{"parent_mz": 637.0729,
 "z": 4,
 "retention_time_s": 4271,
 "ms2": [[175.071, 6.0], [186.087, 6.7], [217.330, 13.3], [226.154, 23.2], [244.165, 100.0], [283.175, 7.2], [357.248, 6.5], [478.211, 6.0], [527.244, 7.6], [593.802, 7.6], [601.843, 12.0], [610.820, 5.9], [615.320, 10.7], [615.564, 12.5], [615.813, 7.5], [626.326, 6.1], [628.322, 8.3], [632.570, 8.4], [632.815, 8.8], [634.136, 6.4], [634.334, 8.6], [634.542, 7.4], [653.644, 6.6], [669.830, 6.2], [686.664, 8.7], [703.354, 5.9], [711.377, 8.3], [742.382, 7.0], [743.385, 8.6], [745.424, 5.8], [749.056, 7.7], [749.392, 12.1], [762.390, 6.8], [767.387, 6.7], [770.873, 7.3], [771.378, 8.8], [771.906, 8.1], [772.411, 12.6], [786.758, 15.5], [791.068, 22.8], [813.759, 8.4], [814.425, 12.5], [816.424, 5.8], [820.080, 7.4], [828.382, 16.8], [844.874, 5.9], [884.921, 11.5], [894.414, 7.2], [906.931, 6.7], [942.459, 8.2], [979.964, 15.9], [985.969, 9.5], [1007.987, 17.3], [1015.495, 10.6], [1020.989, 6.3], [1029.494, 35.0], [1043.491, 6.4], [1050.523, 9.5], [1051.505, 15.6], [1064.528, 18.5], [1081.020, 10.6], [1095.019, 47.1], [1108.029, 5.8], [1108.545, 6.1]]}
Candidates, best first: {"SSGSHRDVEDEELTRIFVMIPK": 0.90}
Formula: C109H177N31O37S; Calculated monoisotopic mass: 2544.2642 Da; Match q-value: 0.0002; Source protein: RNA-binding protein 45 (Rbm45, Q8BHN5); Residues: 108-129; Species: Mus musculus; Precursor neutral mass: 2544.262 Da; Order not shown by the fragments: G3-E9, D10-F17, P21-K22
Ions assigned:
y2	244.17
y3	357.25
y20 3+	791.07
y21 3+	820.08
b2	175.07
b9 2+	478.21
b17 2+	979.96
b17 3+	653.64
b18 2+	1029.49
b18 3+	686.66
b19 2+	1095.02
y2-H2O	226.15
b18-NH3 2+	1020.99
precursor-H2O 4+	632.57
precursor-NH3 4+	632.82

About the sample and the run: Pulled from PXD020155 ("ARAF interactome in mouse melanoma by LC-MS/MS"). The biological source of the sample is Mus musculus. Experimental condition: strain: NRAS-mutated mouse melanoma cells; material: cultured melanoma cells; medium: HAM F-12 with 10% fetal bovine serum; extract: anti-ARAF immunoprecipitation, on-bead tryptic digest. Proteins were subjected to digestion with trypsin. Fragmentation by HCD; spectra measured on Q Exactive HF-X.